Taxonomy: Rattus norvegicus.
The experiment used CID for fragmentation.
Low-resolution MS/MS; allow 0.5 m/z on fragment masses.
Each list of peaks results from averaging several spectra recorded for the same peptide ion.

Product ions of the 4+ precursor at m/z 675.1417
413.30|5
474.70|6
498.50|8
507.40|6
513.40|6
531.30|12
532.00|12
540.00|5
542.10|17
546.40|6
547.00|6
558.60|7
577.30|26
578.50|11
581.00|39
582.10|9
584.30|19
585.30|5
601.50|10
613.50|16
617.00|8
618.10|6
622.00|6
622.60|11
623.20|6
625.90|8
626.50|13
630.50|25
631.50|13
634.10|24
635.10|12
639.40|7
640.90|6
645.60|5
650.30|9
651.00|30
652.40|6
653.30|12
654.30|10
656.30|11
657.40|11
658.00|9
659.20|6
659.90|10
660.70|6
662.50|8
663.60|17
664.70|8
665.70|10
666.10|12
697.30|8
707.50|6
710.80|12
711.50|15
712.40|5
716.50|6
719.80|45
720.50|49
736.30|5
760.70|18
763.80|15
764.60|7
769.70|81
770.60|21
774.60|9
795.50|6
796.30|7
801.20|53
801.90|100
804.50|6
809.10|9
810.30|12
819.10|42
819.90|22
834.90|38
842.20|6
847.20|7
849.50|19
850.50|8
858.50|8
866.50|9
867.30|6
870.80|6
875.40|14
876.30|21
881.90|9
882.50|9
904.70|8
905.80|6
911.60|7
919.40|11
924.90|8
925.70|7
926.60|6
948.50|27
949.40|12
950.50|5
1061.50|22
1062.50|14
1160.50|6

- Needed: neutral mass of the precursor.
  The expression (m/z − 1.00728) × 4 evaluates to 2696.538 Da.

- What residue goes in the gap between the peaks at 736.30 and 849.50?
  The spacing comes out at 113.20. That corresponds to leucine or isoleucine (L/I), residue mass 113.08.

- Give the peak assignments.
  y3 = 413.30; y6 = 711.50; y7 = 858.50; y13^2 = 719.80; y14^2 = 769.70; y15^2 = 819.10; y16^2 = 875.40; y17^2 = 924.90; y22^3 = 801.90; y23^3 = 834.90; b6 = 623.20; b7 = 736.30; b8 = 849.50; b9 = 948.50; b10 = 1061.50; b11^2 = 581.00; b12^2 = 630.50; b13^2 = 666.10; y6 iso1 = 712.40; b8 iso1 = 850.50; b9 iso1 = 949.40; b10 iso1 = 1062.50

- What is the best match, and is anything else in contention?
  VPVPTELLVIVVATIASHFGQLHTR
Estimated probability: 99%

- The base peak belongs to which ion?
  What appears at m/z 801.90 is y22^3, namely the last 22 residues (PTELLVIVVATIASHFGQLHTR), charge 3+.